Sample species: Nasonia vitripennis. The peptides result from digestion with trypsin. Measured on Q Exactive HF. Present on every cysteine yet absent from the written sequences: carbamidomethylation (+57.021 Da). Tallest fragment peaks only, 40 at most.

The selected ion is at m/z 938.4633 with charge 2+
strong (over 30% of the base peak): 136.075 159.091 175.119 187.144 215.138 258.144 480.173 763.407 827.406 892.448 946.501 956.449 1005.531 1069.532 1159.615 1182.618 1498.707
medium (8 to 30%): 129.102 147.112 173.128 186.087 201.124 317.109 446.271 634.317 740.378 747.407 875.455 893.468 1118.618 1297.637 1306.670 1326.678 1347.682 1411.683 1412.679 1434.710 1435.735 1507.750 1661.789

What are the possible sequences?
TLYSNDLLESFM[Oxidation]SAIR 0.99

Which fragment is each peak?
175.119 [y1], 446.271 [y4], 740.378 [y6], 827.406 [y7], 956.449 [y8], 1069.532 [y9], 1182.618 [y10], 1297.637 [y11], 1411.683 [y12], 1498.707 [y13], 1661.789 [y14], 215.138 [b2], 763.407 [y7-64], 892.448 [y8-64], 1005.531 [y9-64], 1118.618 [y10-64], 1347.682 [y12-64], 1434.710 [y13-64], 187.144 [a2], 317.109 [internal-SND], 480.173 [internal-YSND], 136.075 [imm(Y)], 1412.679 [y12 M+1]